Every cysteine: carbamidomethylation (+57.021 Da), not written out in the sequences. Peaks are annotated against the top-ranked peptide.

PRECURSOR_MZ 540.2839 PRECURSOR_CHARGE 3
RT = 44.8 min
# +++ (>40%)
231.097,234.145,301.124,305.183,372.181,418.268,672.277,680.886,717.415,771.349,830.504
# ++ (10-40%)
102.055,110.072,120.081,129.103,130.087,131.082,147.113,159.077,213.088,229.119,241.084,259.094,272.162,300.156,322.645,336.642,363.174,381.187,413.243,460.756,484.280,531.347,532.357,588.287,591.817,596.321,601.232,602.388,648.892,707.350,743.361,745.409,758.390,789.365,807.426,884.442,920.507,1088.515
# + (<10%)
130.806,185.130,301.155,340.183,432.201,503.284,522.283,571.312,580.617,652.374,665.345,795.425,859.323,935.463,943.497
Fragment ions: 147.113 [y1 +K], 234.145 [y2 +S], 305.183 [y3 +A], 418.268 [y4 +L], 531.347 [y5 +L], 602.388 [y6 +A], 717.415 [y7 +D], 830.504 [y8 +L], 652.374 [y12++], 680.886 [y13++ +G], 745.409 [y14++ +E], 259.094 [b2 +EE], 789.365 [b7], 1088.515 [b10 +LDA], 129.103 [y1-H2O], 130.087 [y1-NH3], 648.892 [y13-CH4SO++], 241.084 [b2-H2O], 301.124 [b5-H2O++], 672.277 [b6-H2O], 336.642 [b6-H2O++], 771.349 [b7-H2O], 884.442 [b8-H2O], 102.055 [a1], 231.097 [a2], 131.082 [internal AS-CO], 159.077 [internal AS], 185.130 [internal AL], 229.119 [internal LD], 272.162 [internal LAS], 300.156 [internal LDA], 413.243 [internal LDAL], 432.201 [internal GM[Oxidation]RA]
Assignment: EEGM[Oxidation]RAVLDALLASK 90%
Modifications: oxidation on M4
Elemental formula: C68H119N19O24S
Calculated monoisotopic mass: 1617.8396 Da
Matched intensity: 71%
Observed mass: 1617.830 Da
Residues whose order the peaks leave open: M4-V7

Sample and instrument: The sample comes from Homo sapiens. The peptides come from proteins digested with trypsin. Fragmentation method: HCD.